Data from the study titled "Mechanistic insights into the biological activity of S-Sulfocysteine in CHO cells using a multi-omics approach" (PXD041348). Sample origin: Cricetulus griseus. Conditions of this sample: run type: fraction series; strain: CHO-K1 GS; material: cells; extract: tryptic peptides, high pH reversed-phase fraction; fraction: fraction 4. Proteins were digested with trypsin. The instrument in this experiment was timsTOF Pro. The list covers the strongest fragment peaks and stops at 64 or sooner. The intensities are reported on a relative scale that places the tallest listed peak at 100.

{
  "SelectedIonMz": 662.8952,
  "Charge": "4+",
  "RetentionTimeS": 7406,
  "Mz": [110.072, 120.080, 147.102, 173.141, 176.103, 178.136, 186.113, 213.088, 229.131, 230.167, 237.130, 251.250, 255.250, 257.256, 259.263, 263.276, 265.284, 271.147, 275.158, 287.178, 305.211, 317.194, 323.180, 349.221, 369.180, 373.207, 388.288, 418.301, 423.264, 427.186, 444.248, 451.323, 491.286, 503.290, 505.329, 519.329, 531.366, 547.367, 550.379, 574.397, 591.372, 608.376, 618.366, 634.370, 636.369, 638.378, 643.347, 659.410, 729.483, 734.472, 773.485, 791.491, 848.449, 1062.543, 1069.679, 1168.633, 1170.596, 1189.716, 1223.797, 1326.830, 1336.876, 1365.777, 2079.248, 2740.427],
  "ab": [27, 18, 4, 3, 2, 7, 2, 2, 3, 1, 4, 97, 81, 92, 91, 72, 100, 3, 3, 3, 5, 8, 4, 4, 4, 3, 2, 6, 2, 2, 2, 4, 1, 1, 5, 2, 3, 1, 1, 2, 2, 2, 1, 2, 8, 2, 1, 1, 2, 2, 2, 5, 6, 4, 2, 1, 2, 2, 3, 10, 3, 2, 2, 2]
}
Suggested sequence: [TMTpro]-ISMPDVDLHLK[TMTpro]GPSVK[TMTpro] 0.90
Chemical formula: C101[13C]21H205N23[15N]6O32S
Calculated mass: 2647.5553 Da
Mass error: -1.4 ppm
Intensity explained: 11%
Bond coverage: 10 of 15
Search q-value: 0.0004
Observed mass: 2647.552 Da
Stretches of unproven order: P4-D5, V6-D7, L8-H9, P13-V15
Fragment assignments:
immonium H: 110.072
cleaved tag: 305.211
b1: 418.301
y1: 451.323
b2: 505.329
a3: 608.376
b3: 636.369
y4: 734.472
y5-18: 773.485
y5: 791.491
b5: 848.449
b7: 1062.543
y6: 1223.797
y7: 1336.876